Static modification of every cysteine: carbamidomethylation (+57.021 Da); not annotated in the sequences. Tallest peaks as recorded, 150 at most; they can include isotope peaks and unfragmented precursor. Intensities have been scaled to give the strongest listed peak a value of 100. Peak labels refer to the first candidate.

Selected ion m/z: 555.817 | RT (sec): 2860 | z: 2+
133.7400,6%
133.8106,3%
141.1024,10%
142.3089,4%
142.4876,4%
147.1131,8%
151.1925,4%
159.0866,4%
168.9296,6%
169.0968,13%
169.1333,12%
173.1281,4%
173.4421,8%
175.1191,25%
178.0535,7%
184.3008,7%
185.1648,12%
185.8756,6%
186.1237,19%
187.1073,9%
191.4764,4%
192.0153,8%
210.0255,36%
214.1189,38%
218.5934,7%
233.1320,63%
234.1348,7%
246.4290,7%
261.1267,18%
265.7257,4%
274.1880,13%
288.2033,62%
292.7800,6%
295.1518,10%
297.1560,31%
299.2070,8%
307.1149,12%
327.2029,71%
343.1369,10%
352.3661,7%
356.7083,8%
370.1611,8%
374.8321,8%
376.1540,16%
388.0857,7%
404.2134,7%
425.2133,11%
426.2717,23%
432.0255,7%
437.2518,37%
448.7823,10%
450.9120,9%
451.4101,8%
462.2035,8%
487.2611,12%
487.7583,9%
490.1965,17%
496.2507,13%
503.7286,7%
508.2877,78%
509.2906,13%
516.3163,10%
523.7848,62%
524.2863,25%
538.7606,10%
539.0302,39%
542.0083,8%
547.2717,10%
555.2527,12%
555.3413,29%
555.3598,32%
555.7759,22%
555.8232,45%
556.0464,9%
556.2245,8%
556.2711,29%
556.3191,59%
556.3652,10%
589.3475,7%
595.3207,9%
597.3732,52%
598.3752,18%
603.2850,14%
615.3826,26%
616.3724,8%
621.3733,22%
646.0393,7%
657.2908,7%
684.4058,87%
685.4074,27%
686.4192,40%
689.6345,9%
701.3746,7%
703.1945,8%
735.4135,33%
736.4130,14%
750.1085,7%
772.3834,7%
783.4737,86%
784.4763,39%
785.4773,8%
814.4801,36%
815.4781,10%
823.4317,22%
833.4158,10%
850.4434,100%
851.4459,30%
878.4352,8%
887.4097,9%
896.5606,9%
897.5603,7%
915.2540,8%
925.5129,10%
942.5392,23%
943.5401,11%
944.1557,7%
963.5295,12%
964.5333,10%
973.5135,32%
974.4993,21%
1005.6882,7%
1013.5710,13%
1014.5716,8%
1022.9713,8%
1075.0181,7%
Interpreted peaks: 175.1191 y1, 288.2033 y2, 516.3163 y4, 615.3826 y5, 686.4192 y6, 814.4801 y7, 942.5392 y8, 1013.5710 y9, 169.0968 b2, 297.1560 b3, 425.2133 b4, 496.2507 b5, 595.3207 b6, 823.4317 b8, 597.3732 y5-H2O, 925.5129 y8-NH3, 141.1024 a2, 598.3752 y5-H2O M+1, 815.4781 y7 M+1, 943.5401 y8 M+1, 1014.5716 y9 M+1
Ranked matches: {"PAQQAVLDLR": "very high, 99%"}
Formula: C48H83N15O15
Calculated mass: 1109.6193 Da
Explained intensity: 20%
Neutral mass: 1109.619 Da
Peptide ends: one end was not made by the enzyme

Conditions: organism=Dehalococcoides mccartyi CBDB1. The study examines how the proteome and the lysine acetylome of the organohalide-respiring bacterium Dehalococcoides mccartyi strain CBDB1 change across growth phases when it grows on 1,2,3-trichlorobenzene. Triplicate cultures were harvested in exponential and stationary phase. A second experiment also covered the inoculum and a control culture without electron acceptor, alongside transcript quantification of reductive dehalogenase genes. The sample: strain: CBDB1; material: cells; medium: carbonate-buffered synthetic medium with acetate, hydrogen and 1,2,3-trichlorobenzene. For digestion, trypsin was used.